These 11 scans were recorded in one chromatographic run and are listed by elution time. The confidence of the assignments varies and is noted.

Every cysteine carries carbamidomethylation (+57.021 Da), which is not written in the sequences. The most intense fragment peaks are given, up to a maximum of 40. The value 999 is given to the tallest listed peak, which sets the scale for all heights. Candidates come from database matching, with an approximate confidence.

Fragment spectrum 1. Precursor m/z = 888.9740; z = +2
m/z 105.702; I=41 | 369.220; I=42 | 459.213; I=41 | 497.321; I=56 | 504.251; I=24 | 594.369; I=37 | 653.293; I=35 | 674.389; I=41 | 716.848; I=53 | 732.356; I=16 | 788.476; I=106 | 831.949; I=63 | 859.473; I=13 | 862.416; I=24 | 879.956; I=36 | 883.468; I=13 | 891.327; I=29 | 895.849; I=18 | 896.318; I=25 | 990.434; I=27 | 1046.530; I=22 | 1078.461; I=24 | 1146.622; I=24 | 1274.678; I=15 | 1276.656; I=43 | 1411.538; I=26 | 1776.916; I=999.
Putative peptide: NSSLTQTGEAPPPKPPR, 90%
Labelled peaks:
m/z 105.702; I=41 = none | 369.220; I=42 = y3 | 459.213; I=41 = none | 497.321; I=56 = y4 | 504.251; I=24 = none | 594.369; I=37 = y5 | 653.293; I=35 = none | 674.389; I=41 = y6-NH3 | 716.848; I=53 = none | 732.356; I=16 = b7 | 788.476; I=106 = y7 | 831.949; I=63 = y16++ | 859.473; I=13 = none | 862.416; I=24 = none | 879.956; I=36 = p-H2O++ | 883.468; I=13 = none | 891.327; I=29 = none | 895.849; I=18 = none | 896.318; I=25 = none | 990.434; I=27 = none | 1046.530; I=22 = none | 1078.461; I=24 = none | 1146.622; I=24 = y11 | 1274.678; I=15 = y12 | 1276.656; I=43 = none | 1411.538; I=26 = none | 1776.916; I=999 = p.

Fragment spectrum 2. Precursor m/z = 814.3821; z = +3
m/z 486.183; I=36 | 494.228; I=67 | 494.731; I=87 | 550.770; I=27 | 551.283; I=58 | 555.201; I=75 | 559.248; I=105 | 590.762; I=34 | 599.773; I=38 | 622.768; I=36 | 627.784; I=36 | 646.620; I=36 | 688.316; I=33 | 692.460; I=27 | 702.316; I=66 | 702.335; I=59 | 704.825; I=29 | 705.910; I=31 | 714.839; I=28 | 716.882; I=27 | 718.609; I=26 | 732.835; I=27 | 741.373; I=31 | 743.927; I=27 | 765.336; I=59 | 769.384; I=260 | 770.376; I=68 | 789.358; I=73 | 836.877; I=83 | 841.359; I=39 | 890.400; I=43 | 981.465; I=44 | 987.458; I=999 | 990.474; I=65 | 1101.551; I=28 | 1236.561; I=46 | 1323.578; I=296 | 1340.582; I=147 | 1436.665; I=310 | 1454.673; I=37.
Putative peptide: DRGETPLPDSEGSIPTSPEAEEK, 90%
Labelled peaks:
m/z 486.183; I=36 = internal PDSEG | 494.228; I=67 = y9++ | 494.731; I=87 = none | 550.770; I=27 = y10++ | 551.283; I=58 = none | 555.201; I=75 = none | 559.248; I=105 = b5 | 590.762; I=34 = b11-NH3++ | 599.773; I=38 = none | 622.768; I=36 = none | 627.784; I=36 = b12++ | 646.620; I=36 = none | 688.316; I=33 = none | 692.460; I=27 = none | 702.316; I=66 = none | 702.335; I=59 = y6 | 704.825; I=29 = none | 705.910; I=31 = none | 714.839; I=28 = none | 716.882; I=27 = none | 718.609; I=26 = none | 732.835; I=27 = none | 741.373; I=31 = none | 743.927; I=27 = none | 765.336; I=59 = none | 769.384; I=260 = b7 | 770.376; I=68 = none | 789.358; I=73 = y7 | 836.877; I=83 = y16++ | 841.359; I=39 = none | 890.400; I=43 = y8 | 981.465; I=44 = b9 | 987.458; I=999 = y9 | 990.474; I=65 = none | 1101.551; I=28 = none | 1236.561; I=46 = b12-H2O | 1323.578; I=296 = b13-H2O | 1340.582; I=147 = none | 1436.665; I=310 = b14-H2O | 1454.673; I=37 = b14.

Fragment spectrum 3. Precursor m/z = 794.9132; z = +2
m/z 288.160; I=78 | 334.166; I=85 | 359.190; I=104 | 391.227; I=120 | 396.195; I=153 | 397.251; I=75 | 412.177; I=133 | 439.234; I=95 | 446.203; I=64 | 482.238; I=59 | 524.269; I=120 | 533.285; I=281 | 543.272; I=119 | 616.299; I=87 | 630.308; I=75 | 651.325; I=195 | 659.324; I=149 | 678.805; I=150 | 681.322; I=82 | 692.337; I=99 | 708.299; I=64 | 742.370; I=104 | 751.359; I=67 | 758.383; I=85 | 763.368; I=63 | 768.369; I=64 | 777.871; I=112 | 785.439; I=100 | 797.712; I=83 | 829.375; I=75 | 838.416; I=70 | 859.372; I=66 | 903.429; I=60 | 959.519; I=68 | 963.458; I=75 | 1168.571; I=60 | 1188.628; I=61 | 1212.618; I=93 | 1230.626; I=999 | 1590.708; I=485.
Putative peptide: SSIAPSSGQLQSIADK, 90%
Labelled peaks:
m/z 288.160; I=78 = b3 | 334.166; I=85 = none | 359.190; I=104 = b4 | 391.227; I=120 = none | 396.195; I=153 = none | 397.251; I=75 = none | 412.177; I=133 = none | 439.234; I=95 = none | 446.203; I=64 = none | 482.238; I=59 = none | 524.269; I=120 = none | 533.285; I=281 = y5 | 543.272; I=119 = b6 | 616.299; I=87 = none | 630.308; I=75 = b7 | 651.325; I=195 = y13++ | 659.324; I=149 = none | 678.805; I=150 = none | 681.322; I=82 = none | 692.337; I=99 = none | 708.299; I=64 = none | 742.370; I=104 = none | 751.359; I=67 = none | 758.383; I=85 = none | 763.368; I=63 = none | 768.369; I=64 = none | 777.871; I=112 = none | 785.439; I=100 = none | 797.712; I=83 = none | 829.375; I=75 = none | 838.416; I=70 = none | 859.372; I=66 = none | 903.429; I=60 = none | 959.519; I=68 = y9 | 963.458; I=75 = none | 1168.571; I=60 = none | 1188.628; I=61 = none | 1212.618; I=93 = y12-H2O | 1230.626; I=999 = y12 | 1590.708; I=485 = none.

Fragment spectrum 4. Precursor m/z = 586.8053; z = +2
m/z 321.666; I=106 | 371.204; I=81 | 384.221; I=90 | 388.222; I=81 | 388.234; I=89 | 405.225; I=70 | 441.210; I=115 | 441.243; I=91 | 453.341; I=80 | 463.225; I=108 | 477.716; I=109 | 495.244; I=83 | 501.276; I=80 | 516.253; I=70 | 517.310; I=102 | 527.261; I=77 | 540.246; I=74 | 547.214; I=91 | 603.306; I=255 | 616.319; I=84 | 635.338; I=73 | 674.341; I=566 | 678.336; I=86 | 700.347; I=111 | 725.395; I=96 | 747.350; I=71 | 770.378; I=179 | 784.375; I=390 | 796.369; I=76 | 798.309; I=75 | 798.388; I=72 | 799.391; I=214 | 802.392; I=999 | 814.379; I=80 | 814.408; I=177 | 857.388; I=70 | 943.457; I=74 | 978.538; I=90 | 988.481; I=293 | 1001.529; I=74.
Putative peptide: ALWQAAEVER, 99%
Labelled peaks:
m/z 321.666; I=106 = none | 371.204; I=81 = b3 | 384.221; I=90 = none | 388.222; I=81 = none | 388.234; I=89 = none | 405.225; I=70 = none | 441.210; I=115 = none | 441.243; I=91 = none | 453.341; I=80 = none | 463.225; I=108 = none | 477.716; I=109 = none | 495.244; I=83 = none | 501.276; I=80 = none | 516.253; I=70 = none | 517.310; I=102 = none | 527.261; I=77 = none | 540.246; I=74 = none | 547.214; I=91 = none | 603.306; I=255 = y5 | 616.319; I=84 = none | 635.338; I=73 = none | 674.341; I=566 = y6 | 678.336; I=86 = none | 700.347; I=111 = none | 725.395; I=96 = none | 747.350; I=71 = none | 770.378; I=179 = b7 | 784.375; I=390 = y7-H2O | 796.369; I=76 = none | 798.309; I=75 = none | 798.388; I=72 = none | 799.391; I=214 = none | 802.392; I=999 = y7 | 814.379; I=80 = none | 814.408; I=177 = none | 857.388; I=70 = none | 943.457; I=74 = none | 978.538; I=90 = none | 988.481; I=293 = y8 | 1001.529; I=74 = none.

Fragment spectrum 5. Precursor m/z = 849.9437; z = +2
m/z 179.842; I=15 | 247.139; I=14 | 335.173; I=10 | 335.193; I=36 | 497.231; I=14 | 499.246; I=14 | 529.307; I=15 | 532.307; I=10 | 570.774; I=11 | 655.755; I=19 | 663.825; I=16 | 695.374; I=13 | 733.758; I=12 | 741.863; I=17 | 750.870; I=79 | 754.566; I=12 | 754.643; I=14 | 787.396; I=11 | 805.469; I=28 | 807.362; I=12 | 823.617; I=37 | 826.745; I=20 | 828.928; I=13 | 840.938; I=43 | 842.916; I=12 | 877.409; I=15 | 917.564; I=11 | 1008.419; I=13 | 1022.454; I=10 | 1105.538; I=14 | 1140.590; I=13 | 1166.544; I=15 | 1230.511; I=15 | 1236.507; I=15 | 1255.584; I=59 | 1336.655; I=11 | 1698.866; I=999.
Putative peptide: VVFVDYGDRDVVSTK, 60%
Labelled peaks:
m/z 179.842; I=15 = none | 247.139; I=14 = none | 335.173; I=10 = none | 335.193; I=36 = y3 | 497.231; I=14 = none | 499.246; I=14 = none | 529.307; I=15 = none | 532.307; I=10 = none | 570.774; I=11 = none | 655.755; I=19 = none | 663.825; I=16 = none | 695.374; I=13 = none | 733.758; I=12 = none | 741.863; I=17 = y13-H2O++ | 750.870; I=79 = y13++ | 754.566; I=12 = none | 754.643; I=14 = none | 787.396; I=11 = none | 805.469; I=28 = none | 807.362; I=12 = none | 823.617; I=37 = none | 826.745; I=20 = none | 828.928; I=13 = none | 840.938; I=43 = p-H2O++ | 842.916; I=12 = none | 877.409; I=15 = b8-H2O | 917.564; I=11 = none | 1008.419; I=13 = none | 1022.454; I=10 = none | 1105.538; I=14 = none | 1140.590; I=13 = none | 1166.544; I=15 = b10 | 1230.511; I=15 = none | 1236.507; I=15 = none | 1255.584; I=59 = none | 1336.655; I=11 = y12-NH3 | 1698.866; I=999 = p.

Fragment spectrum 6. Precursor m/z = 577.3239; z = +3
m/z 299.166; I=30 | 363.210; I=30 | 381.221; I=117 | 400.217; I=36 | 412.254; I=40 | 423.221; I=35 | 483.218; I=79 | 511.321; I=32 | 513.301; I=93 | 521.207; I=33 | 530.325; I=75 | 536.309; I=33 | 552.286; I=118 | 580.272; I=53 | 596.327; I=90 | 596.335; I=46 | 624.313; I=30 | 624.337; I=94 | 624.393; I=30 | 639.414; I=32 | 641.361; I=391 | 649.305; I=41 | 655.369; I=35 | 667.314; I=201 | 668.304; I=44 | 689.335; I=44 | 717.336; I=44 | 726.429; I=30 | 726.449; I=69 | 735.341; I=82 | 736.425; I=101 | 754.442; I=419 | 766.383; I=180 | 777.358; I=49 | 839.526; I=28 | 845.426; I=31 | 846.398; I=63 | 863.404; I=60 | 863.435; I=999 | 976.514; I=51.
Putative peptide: DKVGLQILPVDGNPHK, 99%
Labelled peaks:
m/z 299.166; I=30 = none | 363.210; I=30 = y3-H2O | 381.221; I=117 = y3 | 400.217; I=36 = b4 | 412.254; I=40 = internal GLQI | 423.221; I=35 = y8-H2O++ | 483.218; I=79 = internal PVDGN | 511.321; I=32 = none | 513.301; I=93 = b5 | 521.207; I=33 = none | 530.325; I=75 = none | 536.309; I=33 = none | 552.286; I=118 = y5 | 580.272; I=53 = internal PVDGNP | 596.327; I=90 = none | 596.335; I=46 = none | 624.313; I=30 = none | 624.337; I=94 = b6-NH3 | 624.393; I=30 = none | 639.414; I=32 = none | 641.361; I=391 = b6 | 649.305; I=41 = y6-H2O | 655.369; I=35 = none | 667.314; I=201 = y6 | 668.304; I=44 = none | 689.335; I=44 = none | 717.336; I=44 = none | 726.429; I=30 = none | 726.449; I=69 = a7 | 735.341; I=82 = none | 736.425; I=101 = b7-H2O | 754.442; I=419 = b7 | 766.383; I=180 = y7 | 777.358; I=49 = none | 839.526; I=28 = none | 845.426; I=31 = y8-H2O | 846.398; I=63 = y8-NH3 | 863.404; I=60 = none | 863.435; I=999 = y8 | 976.514; I=51 = y9.

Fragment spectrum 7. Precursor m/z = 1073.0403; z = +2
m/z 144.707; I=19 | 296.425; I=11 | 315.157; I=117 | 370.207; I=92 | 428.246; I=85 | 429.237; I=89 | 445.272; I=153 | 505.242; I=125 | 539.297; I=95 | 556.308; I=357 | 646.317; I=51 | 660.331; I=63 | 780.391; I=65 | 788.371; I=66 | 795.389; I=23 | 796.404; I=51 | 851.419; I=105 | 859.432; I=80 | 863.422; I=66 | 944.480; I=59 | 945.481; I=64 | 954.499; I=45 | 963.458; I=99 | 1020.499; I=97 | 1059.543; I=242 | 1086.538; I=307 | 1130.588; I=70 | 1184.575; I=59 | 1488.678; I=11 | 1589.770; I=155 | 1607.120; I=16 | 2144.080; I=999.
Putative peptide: SVQLQPGSYVAAGVEPGESAAK, 90%
Labelled peaks:
m/z 144.707; I=19 = none | 296.425; I=11 = none | 315.157; I=117 = none | 370.207; I=92 = internal QLQ | 428.246; I=85 = b4 | 429.237; I=89 = none | 445.272; I=153 = none | 505.242; I=125 = none | 539.297; I=95 = none | 556.308; I=357 = b5 | 646.317; I=51 = none | 660.331; I=63 = none | 780.391; I=65 = b8-NH3 | 788.371; I=66 = y8 | 795.389; I=23 = y17++ | 796.404; I=51 = none | 851.419; I=105 = none | 859.432; I=80 = y18++ | 863.422; I=66 = none | 944.480; I=59 = y10 | 945.481; I=64 = y10 isotope | 954.499; I=45 = none | 963.458; I=99 = none | 1020.499; I=97 = none | 1059.543; I=242 = b10 | 1086.538; I=307 = y12 | 1130.588; I=70 = b11 | 1184.575; I=59 = b12-NH3 | 1488.678; I=11 = none | 1589.770; I=155 = y17 | 1607.120; I=16 = none | 2144.080; I=999 = none.

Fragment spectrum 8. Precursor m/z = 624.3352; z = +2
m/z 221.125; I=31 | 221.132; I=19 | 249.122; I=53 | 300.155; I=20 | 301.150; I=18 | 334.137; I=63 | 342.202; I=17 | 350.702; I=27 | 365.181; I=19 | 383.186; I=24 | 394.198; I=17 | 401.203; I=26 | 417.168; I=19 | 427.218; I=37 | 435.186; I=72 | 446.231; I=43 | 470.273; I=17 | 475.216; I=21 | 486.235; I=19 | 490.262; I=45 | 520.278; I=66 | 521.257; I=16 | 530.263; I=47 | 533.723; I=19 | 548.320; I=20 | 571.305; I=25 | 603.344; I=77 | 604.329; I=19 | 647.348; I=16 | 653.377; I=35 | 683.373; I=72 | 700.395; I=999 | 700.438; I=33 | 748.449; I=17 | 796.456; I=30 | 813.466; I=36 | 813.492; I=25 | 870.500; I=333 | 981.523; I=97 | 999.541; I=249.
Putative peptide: TFEGLPLSEVR, 99%
Labelled peaks:
m/z 221.125; I=31 = none | 221.132; I=19 = none | 249.122; I=53 = b2 | 300.155; I=20 = internal EGL | 301.150; I=18 = none | 334.137; I=63 = internal FEG | 342.202; I=17 = none | 350.702; I=27 = y6++ | 365.181; I=19 = none | 383.186; I=24 = none | 394.198; I=17 = none | 401.203; I=26 = none | 417.168; I=19 = none | 427.218; I=37 = internal PLSE | 435.186; I=72 = b4 | 446.231; I=43 = none | 470.273; I=17 = none | 475.216; I=21 = none | 486.235; I=19 = none | 490.262; I=45 = y4 | 520.278; I=66 = none | 521.257; I=16 = none | 530.263; I=47 = b5-H2O | 533.723; I=19 = none | 548.320; I=20 = none | 571.305; I=25 = none | 603.344; I=77 = y5 | 604.329; I=19 = none | 647.348; I=16 = none | 653.377; I=35 = none | 683.373; I=72 = y6-NH3 | 700.395; I=999 = y6 | 700.438; I=33 = none | 748.449; I=17 = none | 796.456; I=30 = y7-NH3 | 813.466; I=36 = none | 813.492; I=25 = none | 870.500; I=333 = y8 | 981.523; I=97 = y9-H2O | 999.541; I=249 = y9.

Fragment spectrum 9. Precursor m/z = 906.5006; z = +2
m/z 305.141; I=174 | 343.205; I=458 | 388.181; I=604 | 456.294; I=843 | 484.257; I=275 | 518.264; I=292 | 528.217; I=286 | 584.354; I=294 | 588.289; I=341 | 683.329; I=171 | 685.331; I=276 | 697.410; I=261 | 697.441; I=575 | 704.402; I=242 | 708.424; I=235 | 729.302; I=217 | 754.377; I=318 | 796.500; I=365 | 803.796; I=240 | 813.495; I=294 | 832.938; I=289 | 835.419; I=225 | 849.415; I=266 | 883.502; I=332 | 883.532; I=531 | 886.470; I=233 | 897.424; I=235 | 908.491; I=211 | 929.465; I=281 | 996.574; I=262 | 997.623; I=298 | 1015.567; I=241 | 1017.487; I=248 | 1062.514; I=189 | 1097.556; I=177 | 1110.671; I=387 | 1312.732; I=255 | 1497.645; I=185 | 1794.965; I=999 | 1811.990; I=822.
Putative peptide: SSAAALSNNLSVLQLPAR, 99%
Labelled peaks:
m/z 305.141; I=174 = none | 343.205; I=458 = y3 | 388.181; I=604 = b5 | 456.294; I=843 = y4 | 484.257; I=275 = none | 518.264; I=292 = none | 528.217; I=286 = none | 584.354; I=294 = y5 | 588.289; I=341 = b7 | 683.329; I=171 = none | 685.331; I=276 = none | 697.410; I=261 = none | 697.441; I=575 = y6 | 704.402; I=242 = y13-NH3++ | 708.424; I=235 = none | 729.302; I=217 = none | 754.377; I=318 = none | 796.500; I=365 = y7 | 803.796; I=240 = none | 813.495; I=294 = none | 832.938; I=289 = none | 835.419; I=225 = none | 849.415; I=266 = none | 883.502; I=332 = none | 883.532; I=531 = y8 | 886.470; I=233 = none | 897.424; I=235 = none | 908.491; I=211 = none | 929.465; I=281 = b10 | 996.574; I=262 = none | 997.623; I=298 = none | 1015.567; I=241 = none | 1017.487; I=248 = none | 1062.514; I=189 = none | 1097.556; I=177 = b12-H2O | 1110.671; I=387 = y10 | 1312.732; I=255 = none | 1497.645; I=185 = none | 1794.965; I=999 = none | 1811.990; I=822 = p.

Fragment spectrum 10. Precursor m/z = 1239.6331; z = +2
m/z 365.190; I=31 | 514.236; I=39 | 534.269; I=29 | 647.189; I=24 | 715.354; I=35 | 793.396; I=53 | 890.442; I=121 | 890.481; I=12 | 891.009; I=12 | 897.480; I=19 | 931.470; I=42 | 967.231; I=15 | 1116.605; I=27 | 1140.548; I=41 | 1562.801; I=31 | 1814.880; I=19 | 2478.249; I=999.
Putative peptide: LSATGTSPTVCTSVLIPESLTSEK, 60%
Labelled peaks:
m/z 365.190; I=31 = none | 514.236; I=39 = none | 534.269; I=29 = none | 647.189; I=24 = none | 715.354; I=35 = b8 | 793.396; I=53 = y7 | 890.442; I=121 = y8 | 890.481; I=12 = none | 891.009; I=12 = none | 897.480; I=19 = b10-H2O | 931.470; I=42 = none | 967.231; I=15 = none | 1116.605; I=27 = y10 | 1140.548; I=41 = none | 1562.801; I=31 = none | 1814.880; I=19 = none | 2478.249; I=999 = p.

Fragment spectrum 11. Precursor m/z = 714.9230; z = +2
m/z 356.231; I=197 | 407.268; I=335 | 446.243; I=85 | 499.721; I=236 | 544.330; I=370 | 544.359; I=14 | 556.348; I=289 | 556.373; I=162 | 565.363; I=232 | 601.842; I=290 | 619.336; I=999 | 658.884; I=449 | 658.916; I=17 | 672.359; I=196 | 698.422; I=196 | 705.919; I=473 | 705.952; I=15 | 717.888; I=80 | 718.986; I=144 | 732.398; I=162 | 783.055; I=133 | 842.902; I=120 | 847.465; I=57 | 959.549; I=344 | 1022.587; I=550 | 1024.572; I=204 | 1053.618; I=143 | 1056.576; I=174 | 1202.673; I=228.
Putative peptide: LIDKINLPDFLK, 90%
Labelled peaks:
m/z 356.231; I=197 = internal KIN | 407.268; I=335 = y3 | 446.243; I=85 = none | 499.721; I=236 = none | 544.330; I=370 = y9++ | 544.359; I=14 = none | 556.348; I=289 = none | 556.373; I=162 = none | 565.363; I=232 = b5-H2O | 601.842; I=290 = y10++ | 619.336; I=999 = y5 | 658.884; I=449 = none | 658.916; I=17 = none | 672.359; I=196 = none | 698.422; I=196 = none | 705.919; I=473 = p-H2O++ | 705.952; I=15 = none | 717.888; I=80 = none | 718.986; I=144 = none | 732.398; I=162 = none | 783.055; I=133 = none | 842.902; I=120 = none | 847.465; I=57 = none | 959.549; I=344 = y8 | 1022.587; I=550 = b9 | 1024.572; I=204 = none | 1053.618; I=143 = none | 1056.576; I=174 = none | 1202.673; I=228 = y10.

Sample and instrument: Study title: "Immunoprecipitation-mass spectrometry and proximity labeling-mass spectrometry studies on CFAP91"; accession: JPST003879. Origin (species): Mus musculus. The digest was prepared with trypsin.